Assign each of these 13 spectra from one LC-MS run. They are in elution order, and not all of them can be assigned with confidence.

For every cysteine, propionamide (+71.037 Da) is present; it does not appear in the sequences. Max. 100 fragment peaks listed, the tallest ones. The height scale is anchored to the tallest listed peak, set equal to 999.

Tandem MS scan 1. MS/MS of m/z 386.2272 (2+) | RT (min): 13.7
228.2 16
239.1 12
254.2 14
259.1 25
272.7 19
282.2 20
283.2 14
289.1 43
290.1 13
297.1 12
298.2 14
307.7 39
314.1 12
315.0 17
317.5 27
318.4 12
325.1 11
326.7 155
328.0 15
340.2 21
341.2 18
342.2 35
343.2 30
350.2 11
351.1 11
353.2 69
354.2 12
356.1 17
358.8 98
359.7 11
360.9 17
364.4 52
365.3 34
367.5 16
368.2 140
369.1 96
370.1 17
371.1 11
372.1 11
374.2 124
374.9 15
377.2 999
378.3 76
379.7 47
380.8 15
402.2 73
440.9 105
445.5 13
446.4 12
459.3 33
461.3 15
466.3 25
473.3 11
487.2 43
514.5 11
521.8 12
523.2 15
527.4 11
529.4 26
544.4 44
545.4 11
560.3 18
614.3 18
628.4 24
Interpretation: unassigned

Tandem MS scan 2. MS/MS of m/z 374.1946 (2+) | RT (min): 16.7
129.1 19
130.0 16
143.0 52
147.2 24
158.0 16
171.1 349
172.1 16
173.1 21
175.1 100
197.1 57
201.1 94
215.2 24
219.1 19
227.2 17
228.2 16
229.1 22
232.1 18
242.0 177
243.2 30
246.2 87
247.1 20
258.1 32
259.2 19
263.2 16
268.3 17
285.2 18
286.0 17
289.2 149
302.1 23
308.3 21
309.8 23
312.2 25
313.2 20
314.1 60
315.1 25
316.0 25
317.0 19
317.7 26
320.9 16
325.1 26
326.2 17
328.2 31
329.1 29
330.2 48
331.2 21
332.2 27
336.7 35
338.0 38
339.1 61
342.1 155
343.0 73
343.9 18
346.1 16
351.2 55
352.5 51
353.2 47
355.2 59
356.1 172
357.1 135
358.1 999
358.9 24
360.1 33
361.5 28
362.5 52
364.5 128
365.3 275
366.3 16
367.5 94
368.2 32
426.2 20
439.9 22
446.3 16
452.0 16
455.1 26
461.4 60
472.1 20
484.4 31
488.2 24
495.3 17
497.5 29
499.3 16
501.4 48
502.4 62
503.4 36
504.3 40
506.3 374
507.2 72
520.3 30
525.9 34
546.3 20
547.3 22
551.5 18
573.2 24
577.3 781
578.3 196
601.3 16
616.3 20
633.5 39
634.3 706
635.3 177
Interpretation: LGAEMAR (prob. 0.75); or none of these (prob. 0.25)
Marked peaks: 175.1 y1+ +R; 246.2 y2+ +A; 506.3 y4+ +EM; 577.3 y5+ +A; 289.2 y5++; 634.3 y6+ +G; 171.1 b2+ +LG; 242.0 b3+ +A; 573.2 b6+ +EMA; 229.1 y2-NH3+; 488.2 y4-H2O+; 616.3 y6-H2O+; 353.2 b4-H2O+; 365.3 parent-H2O++; 507.2 y4+ 13C; 578.3 y5+ 13C; 635.3 y6+ 13C

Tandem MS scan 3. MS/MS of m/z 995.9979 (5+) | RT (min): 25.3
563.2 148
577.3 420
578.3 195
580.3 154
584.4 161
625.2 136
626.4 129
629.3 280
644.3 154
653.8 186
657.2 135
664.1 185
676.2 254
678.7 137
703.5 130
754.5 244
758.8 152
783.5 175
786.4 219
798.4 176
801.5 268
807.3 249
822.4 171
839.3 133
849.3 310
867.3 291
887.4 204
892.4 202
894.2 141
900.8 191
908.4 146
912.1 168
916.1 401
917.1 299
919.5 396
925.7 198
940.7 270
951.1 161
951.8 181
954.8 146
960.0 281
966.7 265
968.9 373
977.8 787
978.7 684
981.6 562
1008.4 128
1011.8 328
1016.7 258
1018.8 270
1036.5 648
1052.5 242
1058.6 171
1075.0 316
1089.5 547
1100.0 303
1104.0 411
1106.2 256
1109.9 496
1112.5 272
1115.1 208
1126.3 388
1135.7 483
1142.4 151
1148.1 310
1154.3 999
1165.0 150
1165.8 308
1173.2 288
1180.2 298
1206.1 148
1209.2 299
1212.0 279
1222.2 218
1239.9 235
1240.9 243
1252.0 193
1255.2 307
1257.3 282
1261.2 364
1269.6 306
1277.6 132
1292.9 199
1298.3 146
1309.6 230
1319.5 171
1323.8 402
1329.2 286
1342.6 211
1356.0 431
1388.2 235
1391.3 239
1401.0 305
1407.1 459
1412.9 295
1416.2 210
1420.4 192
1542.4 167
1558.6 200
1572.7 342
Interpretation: unassigned

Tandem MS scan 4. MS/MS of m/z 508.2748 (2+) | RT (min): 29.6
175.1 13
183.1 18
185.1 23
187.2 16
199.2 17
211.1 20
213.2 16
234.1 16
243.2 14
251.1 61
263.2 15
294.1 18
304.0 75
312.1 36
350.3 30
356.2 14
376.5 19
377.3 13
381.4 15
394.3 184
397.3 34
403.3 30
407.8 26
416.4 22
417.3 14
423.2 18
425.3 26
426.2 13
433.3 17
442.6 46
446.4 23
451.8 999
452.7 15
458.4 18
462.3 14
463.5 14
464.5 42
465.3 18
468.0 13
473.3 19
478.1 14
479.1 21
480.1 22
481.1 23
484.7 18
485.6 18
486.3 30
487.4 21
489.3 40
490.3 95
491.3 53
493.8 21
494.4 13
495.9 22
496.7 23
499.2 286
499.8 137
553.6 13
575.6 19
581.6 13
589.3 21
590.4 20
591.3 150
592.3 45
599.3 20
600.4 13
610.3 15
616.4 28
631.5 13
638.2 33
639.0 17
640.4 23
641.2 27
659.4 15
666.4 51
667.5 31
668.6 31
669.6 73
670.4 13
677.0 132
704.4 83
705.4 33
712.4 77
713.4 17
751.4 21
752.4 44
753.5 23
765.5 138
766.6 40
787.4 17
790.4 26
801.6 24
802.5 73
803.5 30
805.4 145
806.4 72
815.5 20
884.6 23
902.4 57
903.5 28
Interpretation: IPTLSAEER (prob. 0.95)
Bond coverage: 5 of 8 | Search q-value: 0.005
Marked peaks: 591.3 y5+; 704.4 y6+ +L; 805.4 y7+ +T; 902.4 y8+ +P; 451.8 y8++; 312.1 b3+ +IPT; 425.3 b4+ +L; 712.4 b7+ +SAE; 486.3 y4-H2O+; 394.3 y7-H2O++; 397.3 a4+; 499.2 parent-H2O++; 592.3 y5+ 13C; 705.4 y6+ 13C; 713.4 b7+ 13C; 806.4 y7+ 13C; 903.5 y8+ 13C

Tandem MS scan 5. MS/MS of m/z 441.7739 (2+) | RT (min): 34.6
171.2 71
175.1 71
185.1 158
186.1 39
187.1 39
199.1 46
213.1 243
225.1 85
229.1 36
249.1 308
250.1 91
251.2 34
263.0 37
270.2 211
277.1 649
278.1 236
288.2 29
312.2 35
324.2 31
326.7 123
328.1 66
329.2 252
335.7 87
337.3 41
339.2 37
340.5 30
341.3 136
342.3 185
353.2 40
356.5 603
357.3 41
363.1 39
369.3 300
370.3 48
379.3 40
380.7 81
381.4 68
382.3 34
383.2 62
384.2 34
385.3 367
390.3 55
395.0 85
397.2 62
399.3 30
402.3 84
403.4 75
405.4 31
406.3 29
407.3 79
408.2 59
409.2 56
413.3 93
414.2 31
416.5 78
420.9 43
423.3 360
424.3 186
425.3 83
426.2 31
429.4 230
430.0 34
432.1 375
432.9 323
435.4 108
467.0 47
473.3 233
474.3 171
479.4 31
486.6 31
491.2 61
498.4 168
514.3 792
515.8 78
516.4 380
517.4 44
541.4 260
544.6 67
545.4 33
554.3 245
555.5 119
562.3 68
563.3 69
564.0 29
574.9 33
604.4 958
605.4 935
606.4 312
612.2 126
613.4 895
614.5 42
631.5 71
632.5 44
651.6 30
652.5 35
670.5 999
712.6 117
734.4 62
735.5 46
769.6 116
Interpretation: IGVVEPLR (prob. 0.65); or LGVVEPLR (prob. 0.30)
The I/L forms fit the peaks equally well.
Marked peaks, taking the likeliest candidate: 175.1 y1+ +R; 288.2 y2+ +L; 385.3 y3+ +P; 514.3 y4+ +E; 613.4 y5+ +V; 712.6 y6+ +V; 769.6 y7+ +G; 171.2 b2+ +IG; 270.2 b3+ +V; 369.3 b4+ +V; 498.4 b5+ +E; 341.3 a4+; 432.9 parent-H2O++; 370.3 b4+ 13C; 614.5 y5+ 13C

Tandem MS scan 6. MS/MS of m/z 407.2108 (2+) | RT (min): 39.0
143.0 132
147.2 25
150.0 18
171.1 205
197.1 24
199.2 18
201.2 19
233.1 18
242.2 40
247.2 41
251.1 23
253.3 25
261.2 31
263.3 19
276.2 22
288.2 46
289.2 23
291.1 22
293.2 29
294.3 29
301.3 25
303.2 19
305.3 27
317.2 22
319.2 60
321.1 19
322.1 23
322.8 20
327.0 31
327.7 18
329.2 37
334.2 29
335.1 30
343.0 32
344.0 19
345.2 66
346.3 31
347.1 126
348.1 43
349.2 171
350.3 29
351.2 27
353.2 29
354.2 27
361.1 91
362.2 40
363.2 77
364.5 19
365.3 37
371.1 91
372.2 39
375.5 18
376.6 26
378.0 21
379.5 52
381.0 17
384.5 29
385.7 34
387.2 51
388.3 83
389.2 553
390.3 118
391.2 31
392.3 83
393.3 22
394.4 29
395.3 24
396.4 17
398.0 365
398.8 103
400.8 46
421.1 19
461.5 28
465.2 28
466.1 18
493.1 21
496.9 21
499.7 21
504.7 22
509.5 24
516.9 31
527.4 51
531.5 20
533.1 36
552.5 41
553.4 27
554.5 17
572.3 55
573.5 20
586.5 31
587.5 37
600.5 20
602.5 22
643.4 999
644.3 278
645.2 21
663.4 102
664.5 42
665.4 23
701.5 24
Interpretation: no confident match

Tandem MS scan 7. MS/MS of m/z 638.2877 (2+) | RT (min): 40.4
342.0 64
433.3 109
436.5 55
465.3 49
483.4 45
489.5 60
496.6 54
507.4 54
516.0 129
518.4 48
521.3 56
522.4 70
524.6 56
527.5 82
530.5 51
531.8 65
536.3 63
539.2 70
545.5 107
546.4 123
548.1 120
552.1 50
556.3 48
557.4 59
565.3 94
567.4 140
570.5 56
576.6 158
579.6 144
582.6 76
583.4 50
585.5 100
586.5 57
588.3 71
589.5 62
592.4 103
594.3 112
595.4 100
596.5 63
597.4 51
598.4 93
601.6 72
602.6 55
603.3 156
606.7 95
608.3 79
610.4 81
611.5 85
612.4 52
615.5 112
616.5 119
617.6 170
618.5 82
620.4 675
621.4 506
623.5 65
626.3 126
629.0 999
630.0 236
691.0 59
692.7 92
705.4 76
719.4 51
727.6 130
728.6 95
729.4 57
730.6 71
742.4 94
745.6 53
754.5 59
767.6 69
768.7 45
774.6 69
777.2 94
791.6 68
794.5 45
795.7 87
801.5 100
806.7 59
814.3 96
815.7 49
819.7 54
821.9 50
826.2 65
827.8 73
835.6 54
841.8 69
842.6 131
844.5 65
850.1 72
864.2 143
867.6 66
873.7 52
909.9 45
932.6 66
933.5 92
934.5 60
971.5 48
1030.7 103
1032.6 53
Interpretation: unknown

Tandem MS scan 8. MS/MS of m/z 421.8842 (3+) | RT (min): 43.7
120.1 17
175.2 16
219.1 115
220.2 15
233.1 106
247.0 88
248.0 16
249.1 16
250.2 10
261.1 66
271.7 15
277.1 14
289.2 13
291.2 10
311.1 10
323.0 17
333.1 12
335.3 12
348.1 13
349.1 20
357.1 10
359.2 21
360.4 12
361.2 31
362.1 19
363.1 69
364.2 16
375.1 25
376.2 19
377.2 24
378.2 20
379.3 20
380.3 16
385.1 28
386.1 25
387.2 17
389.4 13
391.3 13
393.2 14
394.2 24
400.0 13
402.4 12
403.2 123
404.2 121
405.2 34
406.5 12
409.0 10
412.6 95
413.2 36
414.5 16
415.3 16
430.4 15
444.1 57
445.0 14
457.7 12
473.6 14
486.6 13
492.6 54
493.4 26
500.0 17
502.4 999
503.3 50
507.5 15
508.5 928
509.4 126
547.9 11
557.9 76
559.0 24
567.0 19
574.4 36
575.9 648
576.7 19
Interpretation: IFGSHFDELAK (prob. 0.35); or none of these (prob. 0.65)
Marked peaks: 502.4 y9++; 575.9 y10++ +F; 261.1 b2+ +IF; 403.2 b7++; 233.1 a2+

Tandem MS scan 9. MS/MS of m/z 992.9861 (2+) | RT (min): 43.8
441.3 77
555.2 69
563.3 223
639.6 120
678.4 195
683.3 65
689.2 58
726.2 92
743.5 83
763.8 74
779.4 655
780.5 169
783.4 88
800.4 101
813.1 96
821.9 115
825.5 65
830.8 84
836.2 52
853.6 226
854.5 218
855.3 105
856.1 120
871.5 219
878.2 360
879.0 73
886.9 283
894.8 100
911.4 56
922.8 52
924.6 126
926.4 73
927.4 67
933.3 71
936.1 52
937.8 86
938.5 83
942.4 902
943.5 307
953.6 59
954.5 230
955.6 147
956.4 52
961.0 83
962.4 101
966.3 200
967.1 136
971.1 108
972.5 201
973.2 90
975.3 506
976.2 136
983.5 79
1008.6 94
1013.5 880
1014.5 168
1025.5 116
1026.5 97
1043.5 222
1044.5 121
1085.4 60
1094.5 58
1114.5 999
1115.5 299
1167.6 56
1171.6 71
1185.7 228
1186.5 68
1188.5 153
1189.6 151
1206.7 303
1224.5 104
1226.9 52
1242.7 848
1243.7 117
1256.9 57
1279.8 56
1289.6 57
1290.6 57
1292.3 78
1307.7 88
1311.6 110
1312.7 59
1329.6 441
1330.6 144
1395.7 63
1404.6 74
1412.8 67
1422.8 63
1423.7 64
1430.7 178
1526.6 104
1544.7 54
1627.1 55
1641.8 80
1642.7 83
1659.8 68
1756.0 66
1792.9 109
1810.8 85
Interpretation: VIIDNTSGATAYTDCTIR (prob. 0.99)
Bond coverage: 14 of 17 | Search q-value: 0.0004
Marked peaks: 563.3 y4+; 678.4 y5+ +D; 779.4 y6+ +T; 942.4 y7+ +Y; 1013.5 y8+ +A; 1114.5 y9+ +T; 1185.7 y10+ +A; 1242.7 y11+ +G; 1329.6 y12+ +S; 1430.7 y13+ +T; 1544.7 y14+ +N; 1659.8 y15+ +D; 886.9 y16++ +I; 441.3 b4+; 555.2 b5+ +N; 743.5 b7+ +TS; 800.4 b8+ +G; 871.5 b9+ +A; 972.5 b10+ +T; 1043.5 b11+ +A; 1206.7 b12+ +Y; 1307.7 b13+ +T; 1422.8 b14+ +D; 1810.8 b17+ +CTI; 1167.6 y10-H2O+; 1311.6 y12-H2O+; 1641.8 y15-H2O+; 878.2 y16-H2O++; 783.4 b8-NH3+; 954.5 b10-H2O+; 1025.5 b11-H2O+; 1188.5 b12-H2O+; 1289.6 b13-H2O+; 1404.6 b14-H2O+; 1792.9 b17-H2O+; 1279.8 a13+; 780.5 y6+ 13C; 943.5 y7+ 13C; 955.6 b10-H2O+ 13C; 1014.5 y8+ 13C; 1044.5 b11+ 13C; 1115.5 y9+ 13C; 1186.5 y10+ 13C; 1243.7 y11+ 13C; 1330.6 y12+ 13C; 1423.7 b14+ 13C

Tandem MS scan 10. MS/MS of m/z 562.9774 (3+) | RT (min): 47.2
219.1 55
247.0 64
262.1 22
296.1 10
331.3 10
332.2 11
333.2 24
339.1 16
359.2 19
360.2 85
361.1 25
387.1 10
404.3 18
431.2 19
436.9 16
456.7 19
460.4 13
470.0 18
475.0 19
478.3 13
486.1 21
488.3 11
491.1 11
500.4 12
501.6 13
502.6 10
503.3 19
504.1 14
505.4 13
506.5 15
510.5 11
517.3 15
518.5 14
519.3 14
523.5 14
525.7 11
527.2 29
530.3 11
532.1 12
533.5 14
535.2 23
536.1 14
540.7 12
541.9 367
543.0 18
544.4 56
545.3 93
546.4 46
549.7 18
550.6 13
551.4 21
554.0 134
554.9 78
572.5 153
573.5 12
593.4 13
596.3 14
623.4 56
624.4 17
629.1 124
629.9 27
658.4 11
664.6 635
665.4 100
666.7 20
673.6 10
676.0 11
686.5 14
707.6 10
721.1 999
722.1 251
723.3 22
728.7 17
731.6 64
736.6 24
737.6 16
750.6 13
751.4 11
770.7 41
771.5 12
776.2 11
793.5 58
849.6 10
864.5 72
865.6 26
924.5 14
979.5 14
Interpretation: M[+15.9949]VIAIPSGITEVERR (prob. 0.95)
Bond coverage: 5 of 14 | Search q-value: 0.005
Marked peaks: 572.5 y10++; 629.1 y11++ +I; 664.6 y12++ +A; 721.1 y13++ +I; 770.7 y14++ +V; 247.0 b2+ +M[+15.9949]V; 360.2 b3+ +I; 544.4 b5+ +AI; 623.4 b6-H2O+; 219.1 a2+; 361.1 b3+ 13C; 624.4 b6-H2O+ 13C

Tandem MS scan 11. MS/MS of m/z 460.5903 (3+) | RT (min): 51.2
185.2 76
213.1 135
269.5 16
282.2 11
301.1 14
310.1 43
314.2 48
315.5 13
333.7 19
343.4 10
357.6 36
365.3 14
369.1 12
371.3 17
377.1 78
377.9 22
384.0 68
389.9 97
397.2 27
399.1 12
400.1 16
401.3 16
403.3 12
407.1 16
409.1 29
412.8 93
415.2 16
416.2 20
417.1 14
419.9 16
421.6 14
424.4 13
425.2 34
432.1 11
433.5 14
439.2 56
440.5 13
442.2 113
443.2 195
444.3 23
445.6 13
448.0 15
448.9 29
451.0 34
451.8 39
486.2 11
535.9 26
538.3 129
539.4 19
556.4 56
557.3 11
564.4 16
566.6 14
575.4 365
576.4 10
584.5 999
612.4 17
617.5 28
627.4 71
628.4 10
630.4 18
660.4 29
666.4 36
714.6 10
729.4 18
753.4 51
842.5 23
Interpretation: no reliable match

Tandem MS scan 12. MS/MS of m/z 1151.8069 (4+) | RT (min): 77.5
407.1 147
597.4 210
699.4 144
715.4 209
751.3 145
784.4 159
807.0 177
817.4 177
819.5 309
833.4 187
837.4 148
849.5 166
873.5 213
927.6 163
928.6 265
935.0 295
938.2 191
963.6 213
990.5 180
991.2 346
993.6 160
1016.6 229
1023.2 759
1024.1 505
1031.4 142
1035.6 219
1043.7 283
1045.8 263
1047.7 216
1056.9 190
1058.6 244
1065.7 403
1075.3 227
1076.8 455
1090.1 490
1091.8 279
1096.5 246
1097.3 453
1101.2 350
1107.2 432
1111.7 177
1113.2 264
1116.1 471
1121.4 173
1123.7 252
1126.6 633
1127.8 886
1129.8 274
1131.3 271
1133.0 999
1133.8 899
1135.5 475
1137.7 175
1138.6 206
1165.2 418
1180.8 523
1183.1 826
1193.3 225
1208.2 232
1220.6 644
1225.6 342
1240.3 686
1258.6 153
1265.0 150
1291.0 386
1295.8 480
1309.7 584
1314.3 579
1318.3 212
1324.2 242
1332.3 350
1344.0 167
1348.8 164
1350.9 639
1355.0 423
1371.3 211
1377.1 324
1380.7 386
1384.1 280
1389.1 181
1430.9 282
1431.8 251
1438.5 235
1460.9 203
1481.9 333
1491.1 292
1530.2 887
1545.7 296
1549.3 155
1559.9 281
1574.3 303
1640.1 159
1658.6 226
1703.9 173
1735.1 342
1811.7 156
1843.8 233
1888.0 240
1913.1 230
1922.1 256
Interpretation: no reliable match

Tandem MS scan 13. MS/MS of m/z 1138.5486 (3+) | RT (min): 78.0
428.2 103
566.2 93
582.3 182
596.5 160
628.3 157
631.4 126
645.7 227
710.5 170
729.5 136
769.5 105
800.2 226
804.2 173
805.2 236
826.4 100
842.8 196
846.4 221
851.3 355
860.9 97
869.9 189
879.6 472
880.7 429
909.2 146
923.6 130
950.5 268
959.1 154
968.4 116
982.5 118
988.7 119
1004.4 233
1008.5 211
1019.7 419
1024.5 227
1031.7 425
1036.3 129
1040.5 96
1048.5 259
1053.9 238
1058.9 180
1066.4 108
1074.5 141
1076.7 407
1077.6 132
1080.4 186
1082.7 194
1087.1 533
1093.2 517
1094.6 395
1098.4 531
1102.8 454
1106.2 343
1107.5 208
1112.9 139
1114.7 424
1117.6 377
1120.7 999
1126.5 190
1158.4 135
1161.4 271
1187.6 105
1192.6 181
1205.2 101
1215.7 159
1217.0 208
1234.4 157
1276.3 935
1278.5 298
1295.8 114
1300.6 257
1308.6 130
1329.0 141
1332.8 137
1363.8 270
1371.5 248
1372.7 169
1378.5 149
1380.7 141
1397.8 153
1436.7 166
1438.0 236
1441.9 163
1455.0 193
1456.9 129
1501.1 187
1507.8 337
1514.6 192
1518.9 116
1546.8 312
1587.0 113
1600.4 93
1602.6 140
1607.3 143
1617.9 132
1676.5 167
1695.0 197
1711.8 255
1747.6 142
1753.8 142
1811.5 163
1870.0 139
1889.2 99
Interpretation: unknown

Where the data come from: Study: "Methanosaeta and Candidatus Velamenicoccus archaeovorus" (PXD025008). Experimental condition: run type: fraction series; organism: Methanosaeta and Candidatus Velamenicoccus archaeovorus (enrichment culture); material: cells; medium: methanogenic medium with limonene as carbon source; fraction: gel slice 01. Protein digestion was performed with trypsin. Acquisition details: instrument LTQ Orbitrap Velos, fragmentation CID. The fragment scans are low resolution (about ±0.5 m/z).